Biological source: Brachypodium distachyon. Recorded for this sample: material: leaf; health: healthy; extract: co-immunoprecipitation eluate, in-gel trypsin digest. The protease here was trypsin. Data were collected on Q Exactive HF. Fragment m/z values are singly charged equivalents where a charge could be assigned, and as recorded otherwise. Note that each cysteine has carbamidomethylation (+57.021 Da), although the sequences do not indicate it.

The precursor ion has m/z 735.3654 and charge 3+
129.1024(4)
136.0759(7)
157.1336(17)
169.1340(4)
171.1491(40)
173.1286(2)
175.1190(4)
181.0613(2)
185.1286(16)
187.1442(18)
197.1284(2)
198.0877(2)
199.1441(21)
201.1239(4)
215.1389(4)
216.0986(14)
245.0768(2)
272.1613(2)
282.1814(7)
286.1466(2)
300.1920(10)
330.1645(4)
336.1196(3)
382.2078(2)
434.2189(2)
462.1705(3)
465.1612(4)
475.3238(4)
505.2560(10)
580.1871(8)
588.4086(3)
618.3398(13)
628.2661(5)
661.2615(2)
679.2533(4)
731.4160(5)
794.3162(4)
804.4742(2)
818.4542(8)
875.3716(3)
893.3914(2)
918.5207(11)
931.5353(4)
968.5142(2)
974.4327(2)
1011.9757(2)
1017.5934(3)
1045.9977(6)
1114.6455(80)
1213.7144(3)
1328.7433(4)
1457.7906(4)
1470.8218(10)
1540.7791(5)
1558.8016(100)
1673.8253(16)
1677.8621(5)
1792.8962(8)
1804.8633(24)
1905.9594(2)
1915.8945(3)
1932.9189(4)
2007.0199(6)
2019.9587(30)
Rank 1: LASQMDPSGRDDISILAMQR
Assignment confidence: firm, 99%
Modified residues: none | Elemental formula: C90H154N28O32S2 | Matched intensity: 49% | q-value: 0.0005 | Protein's organism: Brachypodium distachyon | Neutral mass: 2203.074 Da | Order taken from the database: P7-D12, M18-Q19
What each peak is:
* 175.12 = y1
* 434.22 = y3
* 505.26 = y4
* 618.34 = y5
* 731.42 = y6
* 818.45 = y7
* 931.54 = y8
* 1558.80 = y14
* 1673.83 = y15
* 1804.86 = y16
* 1932.92 = y17
* 2019.96 = y18
* 1046.00 = y19 2+
* 185.13 = b2
* 272.16 = b3
* 286.15 = y2-NH3
* 1540.78 = y14-H2O
* 1915.89 = y17-NH3
* 382.21 = b4-H2O
* 157.13 = a2
* 173.13 = IS-CO internal
* 198.09 = SQ-H2O internal
* 201.12 = IS internal
* 216.10 = SQ internal
* 628.27 = PSGRDD internal